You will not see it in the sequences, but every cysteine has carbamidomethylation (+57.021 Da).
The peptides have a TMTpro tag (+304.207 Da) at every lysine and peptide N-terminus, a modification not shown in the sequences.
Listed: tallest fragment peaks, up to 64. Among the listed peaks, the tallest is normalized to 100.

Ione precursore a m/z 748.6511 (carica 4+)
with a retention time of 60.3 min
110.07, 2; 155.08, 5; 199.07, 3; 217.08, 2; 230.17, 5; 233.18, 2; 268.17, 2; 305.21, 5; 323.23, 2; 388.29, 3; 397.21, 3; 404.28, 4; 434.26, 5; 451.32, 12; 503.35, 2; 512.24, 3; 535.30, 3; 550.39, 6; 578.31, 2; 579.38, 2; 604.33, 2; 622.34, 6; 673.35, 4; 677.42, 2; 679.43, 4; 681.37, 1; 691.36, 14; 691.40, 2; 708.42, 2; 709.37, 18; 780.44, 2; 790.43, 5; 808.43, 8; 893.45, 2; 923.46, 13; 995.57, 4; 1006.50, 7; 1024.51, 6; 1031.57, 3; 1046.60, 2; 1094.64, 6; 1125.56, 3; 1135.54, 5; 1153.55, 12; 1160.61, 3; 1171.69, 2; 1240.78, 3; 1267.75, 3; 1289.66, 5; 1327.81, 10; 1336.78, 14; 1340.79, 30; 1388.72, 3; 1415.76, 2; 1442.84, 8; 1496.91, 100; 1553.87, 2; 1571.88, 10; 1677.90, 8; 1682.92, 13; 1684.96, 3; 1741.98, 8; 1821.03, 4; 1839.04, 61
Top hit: ETSSVDTEPGLEDSKEEVK
Chance of being right: 0.99
PTMs: only the fixed ones
Elemental formula: C109[13C]21H214N24[15N]6O48
Matched intensity: 51%
Bond coverage: 16 of 18
Measured neutral mass: 2990.575 Da
Ion assignments:
* 155.08 = internal-PG
* 199.07 = internal-DT-H2O
* 217.08 = internal-DT
* 268.17 = internal-PGL
* 305.21 = tag ion
* 397.21 = internal-EPGL
* 434.26 = b(1)
* 451.32 = y(1)
* 512.24 = internal-PGLED
* 535.30 = b(2)
* 550.39 = y(2)
* 604.33 = b(3)-H2O
* 622.34 = b(3)
* 679.43 = y(3)
* 681.37 = a(4)
* 691.36 = b(4)-H2O
* 691.40 = internal-KEE
* 709.37 = b(4)
* 790.43 = b(5)-H2O
* 923.46 = b(6)
* 1006.50 = b(7)-H2O
* 1024.51 = b(7)
* 1125.56 = a(8)
* 1135.54 = b(8)-H2O
* 1153.55 = b(8)
* 1240.78 = y(5)
* 1327.81 = y(6)
* 1442.84 = y(7)
* 1553.87 = y(8)-H2O
* 1571.88 = y(8)
* 1684.96 = y(9)
* 1741.98 = y(10)
* 1821.03 = y(11)-H2O
* 1839.04 = y(11)

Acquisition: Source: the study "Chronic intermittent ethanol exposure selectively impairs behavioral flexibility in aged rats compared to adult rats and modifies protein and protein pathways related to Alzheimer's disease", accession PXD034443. In terms of species, the sample is from Rattus norvegicus. Recorded for this sample: material: hippocampus; time: young adult (8 weeks old at start); tmt mix: ethanol gavage and water gavage rats; fraction: 9. Digested with trypsin. The instrument in this experiment was Q Exactive HF.